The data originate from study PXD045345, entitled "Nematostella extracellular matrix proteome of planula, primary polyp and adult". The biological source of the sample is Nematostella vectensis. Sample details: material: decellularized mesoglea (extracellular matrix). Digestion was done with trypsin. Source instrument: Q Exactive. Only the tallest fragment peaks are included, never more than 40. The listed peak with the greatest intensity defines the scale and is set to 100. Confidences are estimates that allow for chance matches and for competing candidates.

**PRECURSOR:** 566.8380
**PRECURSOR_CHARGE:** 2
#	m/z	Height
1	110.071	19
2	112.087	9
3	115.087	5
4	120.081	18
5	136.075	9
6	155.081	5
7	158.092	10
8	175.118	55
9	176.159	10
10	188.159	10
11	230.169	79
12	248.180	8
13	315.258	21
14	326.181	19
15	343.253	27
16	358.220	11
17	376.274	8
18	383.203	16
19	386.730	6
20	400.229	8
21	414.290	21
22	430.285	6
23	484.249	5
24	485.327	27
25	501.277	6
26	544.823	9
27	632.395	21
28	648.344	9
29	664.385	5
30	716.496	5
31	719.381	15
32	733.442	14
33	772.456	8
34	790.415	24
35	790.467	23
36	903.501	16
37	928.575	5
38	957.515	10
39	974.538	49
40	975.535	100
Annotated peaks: 175.118 -> y(1); 400.229 -> y(4); 501.277 -> y(5); 648.344 -> y(6); 719.381 -> y(7); 790.415 -> y(8); 343.253 -> b(1); 414.290 -> b(2); 485.327 -> b(3); 632.395 -> b(4); 733.442 -> b(5); 790.467 -> b(6); 158.092 -> y(1)-17; 326.181 -> y(3)-17; 383.203 -> y(4)-17; 484.249 -> y(5)-17; 772.456 -> b(6)-18; 315.258 -> a(1); 155.081 -> int(GP); 112.087 -> imm R-17; 120.081 -> imm F; 230.169 -> intact tag
Candidate: (tmt)-LAAFTGPAR
P(correct): 0.99
Other possibilities: none in contention
PTMs: a TMT 6/10/11-plex tag on the N-terminus; Precursor mass error: +1.0 ppm; Cleavages seen: 7 of 8; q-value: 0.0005